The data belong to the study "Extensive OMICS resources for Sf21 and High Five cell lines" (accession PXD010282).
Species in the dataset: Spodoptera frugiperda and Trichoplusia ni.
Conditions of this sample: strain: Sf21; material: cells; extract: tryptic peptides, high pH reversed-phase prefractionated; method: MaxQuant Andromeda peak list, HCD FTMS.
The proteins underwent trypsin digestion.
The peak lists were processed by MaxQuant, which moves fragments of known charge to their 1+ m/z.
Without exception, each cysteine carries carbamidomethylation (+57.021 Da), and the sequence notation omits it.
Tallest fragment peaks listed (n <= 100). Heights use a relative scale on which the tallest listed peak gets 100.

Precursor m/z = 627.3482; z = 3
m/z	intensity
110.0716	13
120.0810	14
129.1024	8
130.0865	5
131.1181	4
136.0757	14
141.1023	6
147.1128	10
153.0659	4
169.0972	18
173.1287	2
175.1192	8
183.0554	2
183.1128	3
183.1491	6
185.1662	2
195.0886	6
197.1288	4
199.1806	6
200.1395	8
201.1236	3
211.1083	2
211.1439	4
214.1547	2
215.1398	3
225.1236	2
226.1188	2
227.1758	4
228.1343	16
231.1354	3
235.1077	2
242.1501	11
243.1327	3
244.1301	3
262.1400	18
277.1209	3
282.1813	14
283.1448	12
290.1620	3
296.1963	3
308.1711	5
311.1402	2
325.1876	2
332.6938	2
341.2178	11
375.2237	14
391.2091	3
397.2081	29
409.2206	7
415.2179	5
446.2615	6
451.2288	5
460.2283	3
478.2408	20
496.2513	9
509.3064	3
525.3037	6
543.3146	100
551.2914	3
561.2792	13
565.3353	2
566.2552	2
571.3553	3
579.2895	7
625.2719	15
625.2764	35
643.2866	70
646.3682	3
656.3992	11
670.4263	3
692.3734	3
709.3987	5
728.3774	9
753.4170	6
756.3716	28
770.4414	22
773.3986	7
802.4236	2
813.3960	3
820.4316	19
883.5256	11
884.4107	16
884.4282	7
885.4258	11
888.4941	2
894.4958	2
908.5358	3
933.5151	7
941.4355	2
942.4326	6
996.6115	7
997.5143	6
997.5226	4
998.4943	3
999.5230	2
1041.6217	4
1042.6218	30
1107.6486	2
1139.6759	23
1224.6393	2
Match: HGLTSM(ox)LQLLNIPALDK - 0.99
PTMs: oxidation on M6; Elemental formula: C83H142N22O25S; Precursor error: -0.5 ppm; Matched intensity: 70%; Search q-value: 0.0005; Residues whose order the peaks leave open: H1-G2
Assigned peaks: y5 = 543.3146; b6 = 643.2866; b6-H2O = 625.2764; internal PALD = 397.2081; b7 = 756.3716; y7 = 770.4414; b5-H2O = 478.2408; b8-CH4SO = 820.4316; internal PA = 169.0972; y2 = 262.1400; internal LN = 228.1343; y3 = 375.2237; internal IPA = 282.1813; imm H = 110.0716; internal LQ = 242.1501; y8 = 883.5256; y6 = 656.3992; internal LLN = 341.2178; y1 = 147.1128; b5 = 496.2513; a7 = 728.3774; y1-H2O = 129.1024; internal LN-CO = 200.1395; b8 = 884.4282; b4 = 409.2206; b6-CH4SO = 579.2895; b9-CH4SO = 933.5151; y9 = 996.6115; y5-H2O = 525.3037; b9 = 997.5143; internal LL-CO = 199.1806; y4 = 446.2615; internal IP-CO = 183.1491; internal PA-CO = 141.1023; b2 = 195.0886; b14++ = 753.4170; b3 = 308.1711; y1-NH3 = 130.0865; internal IP = 211.1439; internal LL = 227.1758; internal LT-H2O = 197.1288; b4-H2O = 391.2091; b7-CH4SO = 692.3734; internal LT = 215.1398; b3-H2O = 290.1620; y2-H2O = 244.1301; internal LQ-CO = 214.1547; internal NIP = 325.1876; y10-NH3 = 1107.6486; b11 = 1224.6393